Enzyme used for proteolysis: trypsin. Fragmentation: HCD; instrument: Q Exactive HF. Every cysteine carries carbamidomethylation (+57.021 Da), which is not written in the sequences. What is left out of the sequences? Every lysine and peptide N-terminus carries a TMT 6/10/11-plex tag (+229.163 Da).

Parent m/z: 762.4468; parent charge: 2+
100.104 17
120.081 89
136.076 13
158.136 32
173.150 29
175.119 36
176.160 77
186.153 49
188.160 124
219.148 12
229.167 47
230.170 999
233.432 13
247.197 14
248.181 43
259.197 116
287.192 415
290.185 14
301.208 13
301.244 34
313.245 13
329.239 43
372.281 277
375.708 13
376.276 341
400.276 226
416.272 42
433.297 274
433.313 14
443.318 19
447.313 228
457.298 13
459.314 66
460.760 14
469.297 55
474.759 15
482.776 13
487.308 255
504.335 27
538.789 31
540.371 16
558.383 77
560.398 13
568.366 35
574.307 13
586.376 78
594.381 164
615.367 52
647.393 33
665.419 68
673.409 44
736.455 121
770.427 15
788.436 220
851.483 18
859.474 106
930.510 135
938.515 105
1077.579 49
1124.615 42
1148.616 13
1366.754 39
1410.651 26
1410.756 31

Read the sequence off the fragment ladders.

With m/z 762.4468 and charge 2+, the precursor has a neutral mass of 1522.879 Da.

The y series is read from the C-terminus and starts from water plus a proton (19.018):
y1 376.276: +357.258 = K(+229.16)
y2 447.313: +71.037 = A
y3 594.381: +147.068 = F
y4 665.419: +71.038 = A
y5 736.455: +71.036 = A
y6 851.483: +115.028 = D
y7 938.515: +87.032 = S
y9 1124.615: +186.100 = possibly S + V
How far from the last y ion to MH+? 399.27 = possibly A + V, or G + L/I, after taking off the terminal +229.16

With a proton (1.007) as the starting point, the b ladder from the N-terminus reads:
b1 287.192: +286.185 = G with the terminal +229.16
b2 400.276: +113.084 = L/I
b3 487.308: +87.032 = S
b4 586.376: +99.068 = V
b5 673.409: +87.033 = S
b6 788.436: +115.027 = D
b7 859.474: +71.038 = A
b8 930.510: +71.036 = A
b9 1077.579: +147.069 = F
b10 1148.616: +71.037 = A
Gap between the last b ion and the whole peptide (MH+, less water): 357.26 = K(+229.16)

Peptide match GISVSDAAFAK; calc. mass 1522.876 Da. These steps cannot tell L from I.

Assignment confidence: 0.99
Peak labels:
120.081: imm F
230.170: tag ion
259.197: a1
287.192: b1
372.281: a2
376.276: y1
400.276: b2
447.313: y2
459.314: a3
460.760: y7-H2O 2+
469.297: b3-H2O
487.308: b3
558.383: a4
568.366: b4-H2O
586.376: b4
594.381: y3
665.419: y4
673.409: b5
736.455: y5
770.427: b6-H2O
788.436: b6
851.483: y6
859.474: b7
930.510: b8
938.515: y7
1077.579: b9
1124.615: y9
1148.616: b10